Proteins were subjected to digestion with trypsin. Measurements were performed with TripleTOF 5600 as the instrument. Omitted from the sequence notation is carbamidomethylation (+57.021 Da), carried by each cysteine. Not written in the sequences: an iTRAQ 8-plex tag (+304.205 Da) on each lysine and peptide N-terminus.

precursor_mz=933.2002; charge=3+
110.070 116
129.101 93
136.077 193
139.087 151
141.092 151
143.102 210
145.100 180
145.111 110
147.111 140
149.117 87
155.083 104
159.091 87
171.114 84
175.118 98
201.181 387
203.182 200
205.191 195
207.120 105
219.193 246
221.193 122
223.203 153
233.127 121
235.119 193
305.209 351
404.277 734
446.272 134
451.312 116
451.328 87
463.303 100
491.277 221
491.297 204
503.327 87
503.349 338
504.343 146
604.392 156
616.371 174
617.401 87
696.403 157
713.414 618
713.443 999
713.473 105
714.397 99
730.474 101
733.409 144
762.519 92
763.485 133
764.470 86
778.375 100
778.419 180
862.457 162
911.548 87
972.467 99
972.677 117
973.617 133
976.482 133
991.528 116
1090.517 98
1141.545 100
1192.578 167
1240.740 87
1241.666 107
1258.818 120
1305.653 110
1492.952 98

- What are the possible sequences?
  WIEENSELSFLKPGILTGR
Assignment confidence: firm

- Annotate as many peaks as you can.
  immonium W = 159.091; y1 = 175.118; y4 = 446.272; a1 = 463.303; b1 = 491.297; y6 = 616.371; y7-NH3 = 696.403; y7 = 713.443; b3 = 733.409; b4 = 862.457; y14(2+) = 911.548; b7 = 1192.578; y9 = 1258.818; b8 = 1305.653

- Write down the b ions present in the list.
  b1, b3, b4, b7 and b8.

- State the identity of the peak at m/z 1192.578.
  That's b7 at m/z 1192.578, in other words the first 7 residues (WIEENSE), charge 1+.

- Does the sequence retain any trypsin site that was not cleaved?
  The peptide contains none.

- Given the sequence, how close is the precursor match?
  The calculated m/z comes out at 933.1951, for an error of +5.4 ppm.